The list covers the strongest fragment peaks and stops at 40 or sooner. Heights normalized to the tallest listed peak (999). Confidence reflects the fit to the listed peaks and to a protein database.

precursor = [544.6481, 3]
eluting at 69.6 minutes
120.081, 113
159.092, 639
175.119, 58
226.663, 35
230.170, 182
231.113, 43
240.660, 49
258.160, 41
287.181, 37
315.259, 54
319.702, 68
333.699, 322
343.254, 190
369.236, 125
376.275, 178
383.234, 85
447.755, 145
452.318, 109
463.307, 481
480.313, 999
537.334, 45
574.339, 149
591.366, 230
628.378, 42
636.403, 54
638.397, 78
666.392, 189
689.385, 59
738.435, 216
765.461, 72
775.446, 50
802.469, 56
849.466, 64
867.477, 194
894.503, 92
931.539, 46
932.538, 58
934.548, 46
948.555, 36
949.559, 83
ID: [+229.1629]-LHWVEFQSK[+229.1629]
Assignment confidence: 99%
Mods: a TMT 6/10/11-plex tag on the N-terminus and a TMT 6/10/11-plex tag on K9; Theoretical neutral mass: 1630.9237 Da; Precursor mass error: -0.8 ppm; Intensity explained: 84%; Bond coverage: 8 of 8; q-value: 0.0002; Neutral mass: 1630.922 Da
Peak identities: 376.275 y1, 463.307 y2, 591.366 y3, 738.435 y4, 867.477 y5, 343.254 b1, 480.313 b2, 240.660 b2++, 666.392 b3, 333.699 b3++, 765.461 b4, 383.234 b4++, 894.503 b5, 447.755 b5++, 574.339 y3-NH3, 287.181 y3-H2O++, 849.466 y5-H2O, 315.259 a1, 452.318 a2, 638.397 a3, 120.081 immonium F, 159.092 immonium W, 230.170 whole tag

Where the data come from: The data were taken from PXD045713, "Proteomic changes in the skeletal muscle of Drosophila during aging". Material from Drosophila melanogaster was analysed. Experimental condition: run type: fraction series; strain: w1118; material: thorax (skeletal muscle), male; mixed conditions: age 1 week and 8 weeks; fraction: 10. Proteins were subjected to digestion with trypsin. Note that the data were acquired on Orbitrap Fusion with HCD fragmentation.